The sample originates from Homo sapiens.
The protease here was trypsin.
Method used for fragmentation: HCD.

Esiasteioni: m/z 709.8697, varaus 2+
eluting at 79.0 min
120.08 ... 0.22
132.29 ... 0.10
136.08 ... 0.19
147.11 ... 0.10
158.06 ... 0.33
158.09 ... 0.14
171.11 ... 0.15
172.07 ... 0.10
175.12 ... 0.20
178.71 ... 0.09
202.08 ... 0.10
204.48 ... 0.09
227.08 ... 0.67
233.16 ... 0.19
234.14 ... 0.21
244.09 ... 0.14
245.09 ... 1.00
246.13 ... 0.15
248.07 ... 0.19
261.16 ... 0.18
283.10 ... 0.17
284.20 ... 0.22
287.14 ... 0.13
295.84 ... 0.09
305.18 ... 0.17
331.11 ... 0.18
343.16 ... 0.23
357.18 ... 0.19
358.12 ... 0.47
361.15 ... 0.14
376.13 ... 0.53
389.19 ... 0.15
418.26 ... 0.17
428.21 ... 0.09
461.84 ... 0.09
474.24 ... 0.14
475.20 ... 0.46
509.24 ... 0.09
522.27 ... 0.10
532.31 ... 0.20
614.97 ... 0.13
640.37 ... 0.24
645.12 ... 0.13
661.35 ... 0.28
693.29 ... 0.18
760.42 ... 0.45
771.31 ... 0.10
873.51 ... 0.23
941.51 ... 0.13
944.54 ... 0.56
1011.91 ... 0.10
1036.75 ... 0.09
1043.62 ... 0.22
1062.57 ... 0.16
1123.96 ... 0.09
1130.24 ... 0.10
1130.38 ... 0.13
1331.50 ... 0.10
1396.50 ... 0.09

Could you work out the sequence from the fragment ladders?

The precursor ion (m/z 709.8697, charge 2+) has a neutral mass of 1417.725 Da.

Reading from the C-terminal end, the y series starts at water plus a proton (19.018):
y1 147.11: +128.09 = K
y2 234.14: +87.03 = S
y3 305.18: +71.04 = A
y4 418.26: +113.08 = L/I
y5 532.31: +114.05 = N
y6 661.35: +129.04 = E
y7 760.42: +99.07 = V
y8 873.51: +113.09 = L/I
y9 944.54: +71.03 = A
y10 1043.62: +99.08 = V
Going from the last y ion to the whole peptide (MH+): 375.11 = residues not identified by this step

b series from the N-terminal end, starting value H+ (1.007):
b1 158.06: +157.05 = N with the terminal +43.01
b2 245.09: +87.03 = S
b3 376.13: +131.04 = M
b4 475.20: +99.07 = V

Peptide match (+43.01)-NSMVALVENLASK; calc. mass 1417.724 Da. Caveat: nothing in these steps tells L from I.

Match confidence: 99%
Peaks accounted for:
147.11 → y1
158.06 → b1
171.11 → internal VA
227.08 → b2-H2O
234.14 → y2
244.09 → internal EN
245.09 → b2
284.20 → internal VAL
305.18 → y3
343.16 → internal VEN
357.18 → internal ENL
358.12 → b3-H2O
376.13 → b3
389.19 → internal SMVA
418.26 → y4
428.21 → internal ENLA
475.20 → b4
532.31 → y5
661.35 → y6
760.42 → y7
873.51 → y8
944.54 → y9
1043.62 → y10